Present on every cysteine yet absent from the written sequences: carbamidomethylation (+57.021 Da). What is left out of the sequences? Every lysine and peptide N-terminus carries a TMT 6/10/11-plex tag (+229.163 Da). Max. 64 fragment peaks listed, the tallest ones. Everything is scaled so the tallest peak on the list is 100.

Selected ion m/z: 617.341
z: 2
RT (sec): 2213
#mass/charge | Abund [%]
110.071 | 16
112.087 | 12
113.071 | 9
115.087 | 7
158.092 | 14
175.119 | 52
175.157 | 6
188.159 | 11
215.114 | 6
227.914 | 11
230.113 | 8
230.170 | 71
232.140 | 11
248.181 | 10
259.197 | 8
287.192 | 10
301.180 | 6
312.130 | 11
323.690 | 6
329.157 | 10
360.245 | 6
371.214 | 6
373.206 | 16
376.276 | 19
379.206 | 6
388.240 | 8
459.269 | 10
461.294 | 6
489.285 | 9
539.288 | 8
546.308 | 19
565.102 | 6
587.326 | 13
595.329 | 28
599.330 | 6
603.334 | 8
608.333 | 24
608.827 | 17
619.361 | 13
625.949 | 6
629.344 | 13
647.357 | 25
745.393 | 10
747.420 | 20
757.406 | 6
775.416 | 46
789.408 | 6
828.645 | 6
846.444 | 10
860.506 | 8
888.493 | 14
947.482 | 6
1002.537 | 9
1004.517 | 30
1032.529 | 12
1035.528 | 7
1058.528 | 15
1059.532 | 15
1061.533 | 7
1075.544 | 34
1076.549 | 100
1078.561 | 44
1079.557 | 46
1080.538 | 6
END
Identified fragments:
| m/z | ion |
|---|---|
| 175.119 | y1 +R |
| 232.140 | y2 +G |
| 459.269 | y4 +LN |
| 587.326 | y5 +Q |
| 745.393 | y7 +GT |
| 373.206 | y7++ |
| 846.444 | y8 +T |
| 947.482 | y9 +T |
| 287.192 | b1 +G |
| 388.240 | b2 +T |
| 489.285 | b3 +T |
| 546.308 | b4 +G |
| 647.357 | b5 +T |
| 775.416 | b6 +Q |
| 888.493 | b7 +L |
| 1002.537 | b8 +N |
| 158.092 | y1-NH3 |
| 215.114 | y2-NH3 |
| 329.157 | y3-NH3 |
| 629.344 | b5-H2O |
| 757.406 | b6-H2O |
| 259.197 | a1 |
| 360.245 | a2 |
| 461.294 | a3 |
| 619.361 | a5 |
| 747.420 | a6 |
| 860.506 | a7 |
| 608.333 | precursor-H2O++ |
| 608.827 | precursor-NH3++ |
| 112.087 | Imm-R-NH3 |
| 230.170 | whole tag |
Top hit: GTTGTQLNGR
Confidence in the match: almost certain, 99%
Chemical formula: C47[13C]4H89N16[15N]O18 | Calculated monoisotopic mass: 1232.6676 Da | Intensity explained: 49% | Bonds covered: 9 of 9 | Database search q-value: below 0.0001 | Observed mass: 1232.667 Da | Residues whose order the peaks leave open: none

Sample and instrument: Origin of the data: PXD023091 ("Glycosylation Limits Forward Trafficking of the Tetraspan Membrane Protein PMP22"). Sample from Homo sapiens. Sample conditions: strain: HEK293; material: cell lysate; treatment: anti-myc co-immunoprecipitation (PMP22 bait); extract: anti-myc immunoprecipitate; method: TMT 6-plex, MudPIT LC-MS/MS. Protease for the digest: trypsin. The technique used to fragment the peptides was HCD.